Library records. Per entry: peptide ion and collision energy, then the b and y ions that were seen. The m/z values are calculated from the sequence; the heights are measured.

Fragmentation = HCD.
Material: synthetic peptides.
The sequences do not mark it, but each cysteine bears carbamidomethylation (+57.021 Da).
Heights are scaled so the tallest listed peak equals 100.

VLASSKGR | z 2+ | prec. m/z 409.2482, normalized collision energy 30
175.119	11	y1
213.160	28	b2
232.140	3	y2
267.653	7	y5^2
284.197	3	b3
303.172	20	y6^2
359.714	21	y7^2
447.267	8	y4
534.299	31	y5
605.337	100	y6
718.421	28	y7

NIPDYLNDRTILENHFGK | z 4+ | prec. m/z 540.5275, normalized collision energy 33
147.113	36	y1
204.134	28	y2
228.134	49	b2
351.203	36	y3
488.262	14	y4
573.965	7	y14^3
602.305	27	y5
607.836	17	y10^2
644.659	55	y16^3
665.349	11	y11^2
722.371	51	y12^2
731.347	16	y6
778.913	52	y13^2
779.399	49	b13^2
844.431	18	y7
860.444	88	y14^2
917.958	100	y15^2
966.484	4	y16^2

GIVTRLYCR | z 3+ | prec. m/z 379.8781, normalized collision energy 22
171.113	6	b2
175.119	1	y1
249.610	1	y3^2
264.169	1	b5^2
270.181	1	b3
335.150	1	y2
371.229	1	b4
384.203	1	y5^2
434.727	16	y6^2
484.261	100	y7^2
498.213	1	y3
527.330	1	b5
540.803	1	y8^2
611.297	1	y4
640.414	1	b6

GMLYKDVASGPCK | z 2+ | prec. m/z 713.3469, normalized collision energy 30
147.113	17	y1
189.069	45	b2
302.153	79	b3
307.143	11	y2
404.196	27	y3
461.218	25	y4
465.217	10	b4
481.242	22	y9^2
548.250	40	y5
562.774	41	y10^2
619.316	71	y11^2
684.836	11	y12^2
708.339	14	b6
718.355	34	y7
807.407	13	b7
833.382	100	y8
878.444	8	b8
961.477	86	y9
1022.498	14	b10
1124.541	67	y10
1237.625	19	y11
1279.581	8	b12

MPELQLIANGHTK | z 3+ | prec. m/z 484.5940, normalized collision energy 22
147.113	2	y1
229.101	2	b2
248.160	3	y2
278.646	2	y5^2
314.164	11	y6^2
358.143	2	b3
370.706	8	y7^2
427.248	2	y8^2
442.241	6	y4
471.227	2	b4
491.277	2	y9^2
547.819	3	y10^2
556.284	23	y5
599.286	29	b5
602.811	1	b11^2
612.341	9	y11^2
627.321	80	y6
653.335	2	b12^2
660.867	100	y12^2
712.370	60	b6
740.405	17	y7
825.454	7	b7
853.489	5	y8
981.548	2	y9

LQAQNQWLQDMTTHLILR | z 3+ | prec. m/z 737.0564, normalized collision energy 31
175.119	41	y1
242.150	96	b2
288.203	23	y2
313.187	24	b3
326.219	4	y5^2
376.742	3	y6^2
401.287	25	y3
441.246	5	b4
492.787	10	y8^2
514.371	23	y4
550.300	13	y9^2
555.289	3	b5
614.329	23	y10^2
651.430	27	y5
670.871	30	y11^2
683.347	10	b6
752.478	27	y6
763.911	46	y12^2
827.940	12	y13^2
869.426	4	b7
884.962	44	y14^2
948.991	17	y15^2
984.510	100	y16^2
1099.593	56	y9
1227.651	68	y10
1340.735	40	y11
1526.815	13	y12

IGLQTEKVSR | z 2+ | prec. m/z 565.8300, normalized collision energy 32
171.113	19	b2
175.119	9	y1
262.151	13	y2
284.197	8	b3
360.206	4	y6^2
361.219	13	y3
412.255	6	b4
424.235	24	y7^2
480.777	39	y8^2
489.314	24	y4
509.288	100	y9^2
513.303	2	b5
618.357	27	y5
642.346	1	b6
719.405	82	y6
770.441	1	b7
847.463	45	y7
869.509	2	b8
956.541	2	b9
960.547	9	y8
1017.569	20	y9

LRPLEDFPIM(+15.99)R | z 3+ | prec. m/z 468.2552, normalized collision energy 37
175.119	28	y1
266.649	25	y4^2
270.192	22	b2
322.154	8	y2
340.183	7	y5^2
435.238	16	y3
436.237	4	b7^2
480.329	10	b4
532.291	39	y4
609.372	15	b5
679.360	2	y5
724.399	100	b6
871.467	5	b7

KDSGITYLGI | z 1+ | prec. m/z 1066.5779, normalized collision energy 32
132.102	1	y1
189.123	3	y2
244.129	64	b2
302.207	11	y3
331.161	12	b3
388.183	16	b4
501.267	100	b5
602.314	56	b6
765.378	98	b7
878.462	97	b8
935.483	23	b9